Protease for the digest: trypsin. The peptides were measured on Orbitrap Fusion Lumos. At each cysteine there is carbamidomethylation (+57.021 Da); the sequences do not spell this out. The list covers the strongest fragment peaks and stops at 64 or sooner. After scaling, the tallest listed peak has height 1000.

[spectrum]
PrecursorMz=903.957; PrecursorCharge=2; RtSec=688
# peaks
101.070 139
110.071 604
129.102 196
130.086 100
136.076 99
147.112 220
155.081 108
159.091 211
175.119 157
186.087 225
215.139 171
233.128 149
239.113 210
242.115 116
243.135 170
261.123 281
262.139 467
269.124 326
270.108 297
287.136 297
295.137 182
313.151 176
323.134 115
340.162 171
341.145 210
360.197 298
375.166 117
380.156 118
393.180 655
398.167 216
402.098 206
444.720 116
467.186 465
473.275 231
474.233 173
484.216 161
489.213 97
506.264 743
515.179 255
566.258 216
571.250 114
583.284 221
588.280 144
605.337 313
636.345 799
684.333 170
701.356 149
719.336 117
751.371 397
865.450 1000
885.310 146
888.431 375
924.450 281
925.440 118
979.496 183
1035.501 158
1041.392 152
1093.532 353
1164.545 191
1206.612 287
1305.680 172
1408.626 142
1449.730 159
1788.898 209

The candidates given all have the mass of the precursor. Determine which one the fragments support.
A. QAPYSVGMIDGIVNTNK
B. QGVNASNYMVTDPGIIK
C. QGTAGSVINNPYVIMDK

C; QGTAGSVINNPYVIMDK.

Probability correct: 0.99
Interpreted peaks:
- 865.450: y(7)
- 506.264: y(4)
- 393.180: y(3)
- 262.139: y(2)
- 751.371: y(6)-NH3
- 1093.532: y(9)
- 269.124: b(3)-H2O
- 605.337: y(5)
- 287.136: b(3)
- 270.108: b(3)-NH3
- 1206.612: y(10)
- 261.123: int(PY)
- 924.450: b(10)-H2O
- 473.275: int(PYVI)
- 186.087: b(2)
- 583.284: b(7)-H2O
- 147.112: y(1)
- 398.167: b(5)-NH3
- 341.145: b(4)-NH3
- 129.102: y(1)-H2O
- 979.496: y(8)
- 474.233: int(NPYV)
- 1305.680: y(11)
- 340.162: b(4)-H2O
- 484.216: b(6)-H2O
- 1449.730: y(13)
- 233.128: int(PY-CO)
- 101.070: a(1)
- 925.440: b(10)-NH3
- 375.166: y(3)-H2O
- 130.086: y(1)-NH3
- 136.076: imm(Y)